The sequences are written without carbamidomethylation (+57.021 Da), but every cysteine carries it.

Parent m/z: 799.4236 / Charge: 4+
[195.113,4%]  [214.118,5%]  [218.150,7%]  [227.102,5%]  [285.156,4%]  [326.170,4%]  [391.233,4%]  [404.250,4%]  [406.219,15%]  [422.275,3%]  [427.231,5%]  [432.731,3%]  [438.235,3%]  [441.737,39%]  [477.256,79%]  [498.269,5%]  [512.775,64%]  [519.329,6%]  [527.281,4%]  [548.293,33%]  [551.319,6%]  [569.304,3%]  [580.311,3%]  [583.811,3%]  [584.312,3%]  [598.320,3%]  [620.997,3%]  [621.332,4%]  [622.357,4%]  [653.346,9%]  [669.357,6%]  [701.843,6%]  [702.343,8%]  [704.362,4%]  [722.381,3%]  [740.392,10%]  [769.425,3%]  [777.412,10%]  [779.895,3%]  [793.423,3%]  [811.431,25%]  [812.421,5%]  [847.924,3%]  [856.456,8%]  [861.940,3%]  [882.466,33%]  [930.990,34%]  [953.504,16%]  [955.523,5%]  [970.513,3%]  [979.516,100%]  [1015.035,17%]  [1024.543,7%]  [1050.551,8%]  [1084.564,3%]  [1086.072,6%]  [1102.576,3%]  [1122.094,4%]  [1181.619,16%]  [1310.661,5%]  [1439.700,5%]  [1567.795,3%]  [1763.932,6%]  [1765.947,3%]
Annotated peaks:
- y2 +AK, 218.150
- y4 +SV, 404.250
- y5 +F, 551.319
- y6 +A, 622.357
- y7 +F, 769.425
- y8 +S, 856.456
- y9 +V, 955.523
- y10 +E, 1084.564
- y11 +P, 1181.619
- y12 +E, 1310.661
- y13 +E, 1439.700
- y14 +K, 1567.795
- y16 +PV, 1763.932
- y17++ +P, 930.990
- y17+++, 620.997
- y18++ +P, 979.516
- y18+++, 653.346
- y19++ +A, 1015.035
- y20++ +A, 1050.551
- y21++ +A, 1086.072
- b6, 527.281
- b7 +A, 598.320
- b8 +A, 669.357
- b9 +A, 740.392
- b10 +A, 811.431
- b11 +A, 882.466
- b12 +A, 953.504
- b13 +A, 1024.543
- y18-H2O++, 970.513
- b5-H2O, 438.235
- b7-H2O, 580.311
- b9-H2O, 722.381
- b10-H2O, 793.423
- internal PP, 195.113
- internal AAA, 214.118
- internal EP, 227.102
- internal AAAA, 285.156
- internal PEV, 326.170
- internal PPPV, 391.233
- internal PPVK, 422.275
- internal PPPVK, 519.329
- y17+++ 13C, 621.332
What it could be:
1. APTSVAAAAAAAAAAAPPPVKEEPEVSFAFSVAK [0.85]
2. PATSVAAAAAAAAAAAPPPVKEEPEVSFAFSVAK [0.10]
The peaks leave doubt about the order of one residue pair.
Formula: C145H228N36O45; Calculated monoisotopic mass: 3193.6659 Da; Error: -0.2 ppm; Bonds covered: 25 of 33; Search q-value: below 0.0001; Protein match: Altered inheritance of mitochondria protein 21 (CTHT_0042770, G0SAM1)

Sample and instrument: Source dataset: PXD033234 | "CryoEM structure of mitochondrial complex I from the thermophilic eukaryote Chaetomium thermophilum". Sample: Thermochaetoides thermophila. Recorded for this sample: material: purified mitochondrial complex I. Protease used: trypsin. Measured on Orbitrap Fusion Lumos (HCD).